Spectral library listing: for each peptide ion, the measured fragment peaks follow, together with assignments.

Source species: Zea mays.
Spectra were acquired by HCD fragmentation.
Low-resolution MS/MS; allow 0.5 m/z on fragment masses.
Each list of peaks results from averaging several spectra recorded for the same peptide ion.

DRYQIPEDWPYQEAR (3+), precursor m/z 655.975
129.38 341
130.18 82
133.52 65
136.05 92 imm Y
159.06 384 imm W
175.10 121 y(1)
199.14 88
201.22 72
227.13 101
233.17 100
246.19 124 y(2)
255.11 69 b(2)-NH3
272.26 128 b(2)
342.17 236
357.26 66 y(3)-H2O
382.28 173 y(6)++
503.33 192 y(4)
542.35 122
563.39 215 b(4)
564.33 61 b(4) 13C
602.41 62 b(9)++
648.43 333 a(5) or y(5)-H2O
649.41 117
666.38 280 y(5)
667.46 87 y(5) 13C
676.44 412 b(5)
677.46 110 b(5) 13C
743.52 63
763.42 999 y(6)
764.44 273 y(6) 13C
864.53 103
902.49 114 b(7)
949.53 157 y(7)
950.62 64 y(7) 13C
955.65 561
1017.53 698 b(8)
1018.59 234 b(8) 13C
1064.59 95 y(8)
1203.59 121 b(9)
1204.56 69 b(9) 13C
Confidence: 99%